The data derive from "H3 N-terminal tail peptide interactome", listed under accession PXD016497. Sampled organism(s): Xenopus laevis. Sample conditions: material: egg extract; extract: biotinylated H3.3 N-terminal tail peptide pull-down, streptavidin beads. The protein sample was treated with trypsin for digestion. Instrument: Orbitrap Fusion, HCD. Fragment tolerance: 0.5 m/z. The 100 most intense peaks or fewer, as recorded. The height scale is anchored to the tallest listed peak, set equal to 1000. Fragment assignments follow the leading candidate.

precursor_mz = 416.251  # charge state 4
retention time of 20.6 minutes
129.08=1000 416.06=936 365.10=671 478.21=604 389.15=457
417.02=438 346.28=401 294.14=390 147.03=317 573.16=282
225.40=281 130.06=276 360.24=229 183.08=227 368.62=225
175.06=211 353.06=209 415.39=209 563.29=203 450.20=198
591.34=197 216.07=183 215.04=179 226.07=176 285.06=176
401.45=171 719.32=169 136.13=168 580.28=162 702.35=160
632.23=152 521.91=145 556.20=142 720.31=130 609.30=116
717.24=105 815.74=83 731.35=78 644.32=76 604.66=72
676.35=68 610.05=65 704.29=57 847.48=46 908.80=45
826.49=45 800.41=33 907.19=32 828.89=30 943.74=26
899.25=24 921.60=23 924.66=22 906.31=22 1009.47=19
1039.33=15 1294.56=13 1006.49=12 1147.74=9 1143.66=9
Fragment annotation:
147.03: y1 +K
346.28: y3 +KA
573.16: y5 +NI
702.35: y6 +E
294.14: b2 +RH
365.10: b3 +A
183.08: b3 2+
478.21: b4 +I
591.34: b5 +L
719.32: b6 +Q
360.24: b6 2+
847.48: b7 +Q
556.20: y5-NH3
450.20: a4
563.29: a5
129.08: a1 or y1-H2O
Rank 1: RHAILQQLENIKAK [confident]
Modified residues: none | Chemical formula: C73H128N24O20 | Monoisotopic mass: 1660.9737 Da | Intensity explained: 47% | Backbone bonds with an ion: 10 of 13 | Observed mass: 1660.975 Da | Stretches of unproven order: R1-H2, N10-I11, K12-A13